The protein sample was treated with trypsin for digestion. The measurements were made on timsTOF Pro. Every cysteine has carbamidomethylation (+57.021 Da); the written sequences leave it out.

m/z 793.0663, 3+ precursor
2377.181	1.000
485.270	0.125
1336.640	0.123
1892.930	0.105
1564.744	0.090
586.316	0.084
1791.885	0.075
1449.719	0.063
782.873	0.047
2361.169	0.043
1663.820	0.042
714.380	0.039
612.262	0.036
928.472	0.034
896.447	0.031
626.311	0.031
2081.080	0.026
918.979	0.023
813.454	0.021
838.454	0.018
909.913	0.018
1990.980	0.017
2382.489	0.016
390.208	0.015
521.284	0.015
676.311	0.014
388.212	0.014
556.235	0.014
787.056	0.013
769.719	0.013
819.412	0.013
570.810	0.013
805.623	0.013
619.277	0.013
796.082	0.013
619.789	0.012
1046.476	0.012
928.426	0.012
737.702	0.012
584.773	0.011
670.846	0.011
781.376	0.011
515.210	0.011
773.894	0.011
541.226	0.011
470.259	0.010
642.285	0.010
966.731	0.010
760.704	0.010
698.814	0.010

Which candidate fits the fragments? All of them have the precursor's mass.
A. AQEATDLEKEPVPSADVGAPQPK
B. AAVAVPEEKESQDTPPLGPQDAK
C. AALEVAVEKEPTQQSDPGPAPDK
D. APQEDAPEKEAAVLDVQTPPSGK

Answer: D, APQEDAPEKEAAVLDVQTPPSGK.

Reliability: near certain, 99%
Assignments: y4 (388.212), y5 (485.270), y10 2+ (521.284), b5 (541.226), y11 2+ (570.810), y6 (586.316), b6 (612.262), b12 2+ (619.277), int PEKEAA (626.311), y7 (714.380), b15 2+ (782.873), precursor-H2O 3+ (787.056), y8 (813.454), b17 2+ (896.447), y18 2+ (918.979), y9 (928.472), b13 (1336.640), b14 (1449.719), b15 (1564.744), b16 (1663.820), b17 (1791.885), b18 (1892.930), y20 (2081.080), precursor (2377.181)